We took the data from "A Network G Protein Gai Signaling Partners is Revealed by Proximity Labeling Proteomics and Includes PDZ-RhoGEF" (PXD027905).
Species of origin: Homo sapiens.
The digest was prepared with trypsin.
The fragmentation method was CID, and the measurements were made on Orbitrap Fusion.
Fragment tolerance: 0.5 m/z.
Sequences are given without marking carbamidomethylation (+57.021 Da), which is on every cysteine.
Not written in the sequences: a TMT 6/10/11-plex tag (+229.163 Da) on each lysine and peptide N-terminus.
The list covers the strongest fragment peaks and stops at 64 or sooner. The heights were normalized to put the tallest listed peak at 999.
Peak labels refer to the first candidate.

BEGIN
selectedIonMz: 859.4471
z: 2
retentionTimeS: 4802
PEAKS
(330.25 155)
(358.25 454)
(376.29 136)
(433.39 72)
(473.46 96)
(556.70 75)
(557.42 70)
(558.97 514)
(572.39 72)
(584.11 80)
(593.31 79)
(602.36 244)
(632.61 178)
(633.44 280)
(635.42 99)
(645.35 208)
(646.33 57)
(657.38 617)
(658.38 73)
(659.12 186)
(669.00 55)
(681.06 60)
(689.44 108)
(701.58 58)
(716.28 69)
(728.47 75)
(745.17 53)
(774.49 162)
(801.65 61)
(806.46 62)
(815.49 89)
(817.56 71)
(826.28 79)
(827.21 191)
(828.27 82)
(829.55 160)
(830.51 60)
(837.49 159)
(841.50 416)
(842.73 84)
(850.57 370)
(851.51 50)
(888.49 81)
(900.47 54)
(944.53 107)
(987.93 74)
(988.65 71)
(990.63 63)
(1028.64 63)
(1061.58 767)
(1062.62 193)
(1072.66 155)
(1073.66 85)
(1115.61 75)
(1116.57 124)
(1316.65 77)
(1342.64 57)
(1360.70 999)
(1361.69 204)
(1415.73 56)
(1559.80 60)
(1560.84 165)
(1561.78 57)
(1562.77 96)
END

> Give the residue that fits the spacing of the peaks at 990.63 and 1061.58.
Gap 70.95: alanine (A), residue mass 71.04.

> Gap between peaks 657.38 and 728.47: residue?
It works out to 71.09, which fits alanine (A) (residue mass 71.04).

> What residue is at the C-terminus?
R, that is, arginine.

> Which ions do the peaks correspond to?
y13 = 1360.70; y10 = 1061.58; b4 = 657.38; b1 = 358.25; p-18^2 = 850.57; y13+i = 1361.69; y10+i = 1062.62; y12^2 = 632.61; y7 = 774.49; a1 = 330.25; b7 = 944.53; b6 = 815.49; b11 = 1316.65; b5 = 728.47; b4+i = 658.38; y5 = 572.39; y9 = 990.63; b8-17 = 1028.64; y13^2 = 681.06; y13-18 = 1342.64; b12 = 1415.73

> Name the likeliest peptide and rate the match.
QPSDASETTGLVQR
Confidence in the match: high, 99%

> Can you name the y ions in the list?
y5, y7, y9, y10, y12 and y13.

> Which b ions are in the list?
b1, b4, b5, b6, b7, b11 and b12.

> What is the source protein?
Rho guanine nucleotide exchange factor 11 (ARHGEF11, O15085), residues 33 to 46.